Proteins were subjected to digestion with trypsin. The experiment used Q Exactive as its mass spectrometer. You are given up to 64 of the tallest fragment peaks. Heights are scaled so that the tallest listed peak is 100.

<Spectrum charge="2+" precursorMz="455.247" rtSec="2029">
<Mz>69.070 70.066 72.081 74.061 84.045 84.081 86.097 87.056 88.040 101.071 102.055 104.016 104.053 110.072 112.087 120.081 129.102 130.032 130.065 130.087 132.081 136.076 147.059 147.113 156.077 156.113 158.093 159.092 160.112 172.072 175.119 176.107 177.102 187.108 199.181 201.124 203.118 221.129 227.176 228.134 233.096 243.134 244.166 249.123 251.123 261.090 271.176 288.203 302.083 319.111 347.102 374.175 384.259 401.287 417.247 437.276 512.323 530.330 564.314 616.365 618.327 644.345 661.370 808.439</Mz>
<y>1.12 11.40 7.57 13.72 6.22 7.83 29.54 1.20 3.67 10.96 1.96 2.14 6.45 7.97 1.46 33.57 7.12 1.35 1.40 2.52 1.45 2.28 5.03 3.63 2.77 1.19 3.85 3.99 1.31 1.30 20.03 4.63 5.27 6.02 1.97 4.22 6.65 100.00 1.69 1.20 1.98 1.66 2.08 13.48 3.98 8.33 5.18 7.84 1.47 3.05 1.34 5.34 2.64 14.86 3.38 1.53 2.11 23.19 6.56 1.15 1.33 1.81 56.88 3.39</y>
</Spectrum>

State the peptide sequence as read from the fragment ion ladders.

Precursor m/z 455.247 at 2+ works out to 908.479 Da neutral mass.

y series, read from the C-terminus, starting from water plus a proton (19.018):
y1 175.119: +156.101 = R
y2 288.203: +113.084 = L/I
y3 401.287: +113.084 = L/I
y4 530.330: +129.043 = E
y5 661.370: +131.040 = M
y6 808.439: +147.069 = F
Mass difference, last y ion to MH+: 101.05 = T

Matched peptide: TFMELLR. Calculated mass: 908.479 Da. The masses do not tell L from I, so that choice is not read from the ladders.

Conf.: high, 99%
Ion assignments: y1 175.12; y2 288.20; y3 401.29; y4 530.33; y5 661.37; y6 808.44; b2 249.12; y1-NH3 158.09; y2-NH3 271.18; y3-NH3 384.26; y4-H2O 512.32; y5-NH3 644.35; a1 74.06; a2 221.13; LL-CO internal 199.18; LL internal 227.18; ME-CO internal 233.10; EL internal 243.13; ME internal 261.09; MEL internal 374.18; imm(E-H2O) 84.05; imm(L/I) 86.10; imm(E) 102.06; imm(M) 104.05; imm(R-NH3) 112.09; imm(F) 120.08